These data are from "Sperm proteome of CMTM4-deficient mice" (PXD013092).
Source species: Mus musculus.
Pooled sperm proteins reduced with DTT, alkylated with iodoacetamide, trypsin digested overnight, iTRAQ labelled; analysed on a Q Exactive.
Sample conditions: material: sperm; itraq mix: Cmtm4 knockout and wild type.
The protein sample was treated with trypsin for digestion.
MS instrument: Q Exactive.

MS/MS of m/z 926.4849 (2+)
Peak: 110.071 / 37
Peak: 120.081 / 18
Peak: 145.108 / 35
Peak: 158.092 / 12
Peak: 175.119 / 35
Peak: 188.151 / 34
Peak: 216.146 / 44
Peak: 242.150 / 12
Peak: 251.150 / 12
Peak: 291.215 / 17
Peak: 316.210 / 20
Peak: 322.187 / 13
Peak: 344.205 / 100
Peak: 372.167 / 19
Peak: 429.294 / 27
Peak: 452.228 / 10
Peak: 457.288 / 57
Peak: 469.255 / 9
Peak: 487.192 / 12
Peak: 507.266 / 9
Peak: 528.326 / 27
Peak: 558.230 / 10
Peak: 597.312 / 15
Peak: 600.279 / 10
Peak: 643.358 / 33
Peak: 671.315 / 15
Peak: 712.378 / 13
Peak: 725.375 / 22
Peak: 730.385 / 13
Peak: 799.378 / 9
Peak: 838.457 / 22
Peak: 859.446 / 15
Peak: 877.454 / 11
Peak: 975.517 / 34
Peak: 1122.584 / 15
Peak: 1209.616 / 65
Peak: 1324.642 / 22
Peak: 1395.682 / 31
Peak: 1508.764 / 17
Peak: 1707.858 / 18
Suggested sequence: [+144.1021]-AQLADSFHLQQFFR
Reliability: 99%
Lower-ranked matches: none
PTMs: an iTRAQ 4-plex tag on the N-terminus | Elemental formula: C83[13C]3H126N23[15N]O22 | Theoretical neutral mass: 1850.9550 Da | Precursor error: +0.2 ppm | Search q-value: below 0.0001 | Taxon: Mus musculus | Precursor neutral mass: 1850.955 Da
Fragment matches: 175.119: y(1) +R, 322.187: y(2) +F, 469.255: y(3) +F, 597.312: y(4) +Q, 725.375: y(5) +Q, 838.457: y(6) +L, 975.517: y(7) +H, 1122.584: y(8) +F, 1209.616: y(9) +S, 1324.642: y(10) +D, 1395.682: y(11) +A, 1508.764: y(12) +L, 216.146: b(1) +[+144.1021]-A, 344.205: b(2) +Q, 457.288: b(3) +L, 528.326: b(4) +A, 643.358: b(5) +D, 730.385: b(6) +S, 877.454: b(7) +F, 158.092: y(1)-NH3, 452.228: y(3)-NH3, 712.378: b(6)-H2O, 859.446: b(7)-H2O, 188.151: a(1), 316.210: a(2), 429.294: a(3), 242.150: QL internal, 251.150: HL internal, 372.167: SFH internal, 487.192: DSFH internal, 507.266: HLQQ internal, 110.071: immonium H, 120.081: immonium F, 145.108: intact tag